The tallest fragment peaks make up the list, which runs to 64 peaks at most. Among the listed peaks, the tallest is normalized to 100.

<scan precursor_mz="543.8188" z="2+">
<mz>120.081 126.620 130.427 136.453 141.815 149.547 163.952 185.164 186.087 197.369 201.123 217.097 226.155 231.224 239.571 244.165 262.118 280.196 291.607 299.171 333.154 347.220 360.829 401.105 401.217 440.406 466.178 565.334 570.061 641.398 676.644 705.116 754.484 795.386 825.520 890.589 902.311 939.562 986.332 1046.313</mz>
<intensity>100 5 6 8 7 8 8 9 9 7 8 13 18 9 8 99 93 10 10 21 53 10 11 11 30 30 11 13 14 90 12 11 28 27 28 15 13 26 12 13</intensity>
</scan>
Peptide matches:
1. FNAIANLVPK	high
PTMs: none
Molecular formula: C51H83N13O13
Monoisotopic mass: 1085.6233 Da
Explained intensity: 62%
Observed mass: 1085.623 Da
Order taken from the database: A5-V8, P9-K10
Labelled peaks:
F immonium	120.081
int NA	186.087
y2-H2O	226.155
y2	244.165
b2	262.118
int NAI	299.171
b3	333.154
y6	641.398
y7	754.484
y8	825.520
y9	939.562

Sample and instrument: Sample: Arabidopsis thaliana. Sample details: strain: Col-0; extract: anti-YFP co-immunoprecipitate. enzyme=trypsin. The peptides were measured on Q Exactive. Peaks come from MaxQuant's processed lists, in which most multiply charged fragments are given as 1+.